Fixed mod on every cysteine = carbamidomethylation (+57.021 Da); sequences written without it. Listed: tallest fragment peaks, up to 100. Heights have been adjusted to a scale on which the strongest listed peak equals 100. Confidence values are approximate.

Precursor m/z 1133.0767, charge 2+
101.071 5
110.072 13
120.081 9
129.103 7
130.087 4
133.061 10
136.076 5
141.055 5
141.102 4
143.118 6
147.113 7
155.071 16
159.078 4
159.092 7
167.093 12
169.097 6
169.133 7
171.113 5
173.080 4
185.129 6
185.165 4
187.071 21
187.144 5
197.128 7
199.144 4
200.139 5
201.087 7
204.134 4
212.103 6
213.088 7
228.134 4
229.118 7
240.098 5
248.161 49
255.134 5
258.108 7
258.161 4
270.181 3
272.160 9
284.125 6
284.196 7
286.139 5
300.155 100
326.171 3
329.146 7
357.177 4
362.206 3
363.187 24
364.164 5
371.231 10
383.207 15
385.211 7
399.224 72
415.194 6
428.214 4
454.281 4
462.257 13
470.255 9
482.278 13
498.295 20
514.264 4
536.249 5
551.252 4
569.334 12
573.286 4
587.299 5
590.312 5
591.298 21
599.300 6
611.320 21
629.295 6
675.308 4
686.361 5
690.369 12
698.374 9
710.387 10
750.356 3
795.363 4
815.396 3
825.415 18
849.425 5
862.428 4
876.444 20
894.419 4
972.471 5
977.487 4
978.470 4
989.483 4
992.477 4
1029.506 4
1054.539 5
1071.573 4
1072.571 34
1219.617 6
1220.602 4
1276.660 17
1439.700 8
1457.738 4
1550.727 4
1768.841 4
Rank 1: DALVVAEQYGFPVWVEVN[Deamidated]TK [confident]
PTMs: deamidation on N18 | Precursor mass error: +1.0 ppm | Explained intensity: 68% | Bonds covered: 15 of 19 | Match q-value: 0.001 | Protein match: Small ribosomal subunit protein uS4 (rpsD, A0A177N3G7) | Position in protein: 157-176 | Neutral mass: 2264.139 Da
Ions assigned: 101.071 -> immonium Q, 120.081 -> immonium F, 129.103 -> y(1)-H2O, 130.087 -> y(1)-NH3, 136.076 -> immonium Y, 143.118 -> internal VA-CO, 147.113 -> y(1), 159.078 -> a(2), 159.092 -> immonium W, 169.133 -> internal PV-CO, 171.113 -> internal VA, 185.129 -> internal AL, 187.071 -> b(2), 197.128 -> internal PV, 199.144 -> internal VV, 201.087 -> internal AE, 229.118 -> internal VE, 240.098 -> internal EQ-H2O, 248.161 -> y(2), 258.108 -> internal EQ, 270.181 -> internal VVA, 272.160 -> a(3), 284.196 -> internal ALV, 300.155 -> b(3), 329.146 -> internal AEQ, 363.187 -> y(3), 371.231 -> a(4), 383.207 -> internal PVW, 399.224 -> b(4), 428.214 -> internal VAEQ, 462.257 -> y(4), 482.278 -> internal PVWV, 498.295 -> b(5), 514.264 -> internal VWVE, 569.334 -> b(6), 573.286 -> y(5)-H2O, 591.298 -> y(5), 611.320 -> internal PVWVE, 690.369 -> y(6), 698.374 -> b(7), 710.387 -> internal PVWVEV, 876.444 -> y(7), 972.471 -> b(9)-NH3, 989.483 -> b(9), 1072.571 -> y(9), 1276.660 -> y(11)

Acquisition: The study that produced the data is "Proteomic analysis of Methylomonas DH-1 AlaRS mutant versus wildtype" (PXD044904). The sample under study is from Methylomonas sp. The study asks why a single-point mutation (L219M) in alanyl-tRNA synthetase raises lactate tolerance in the methanotroph Methylomonas sp. DH-1. Whole-cell proteomes of strains carrying wild-type AlaRS or AlaRS L219M were compared under normal growth and lactate stress. Sample details: strain: DH-1; material: cells; medium: nitrate mineral salts medium with 20% methane. Cleaved with trypsin. Spectra were recorded on Q Exactive Plus using HCD fragmentation.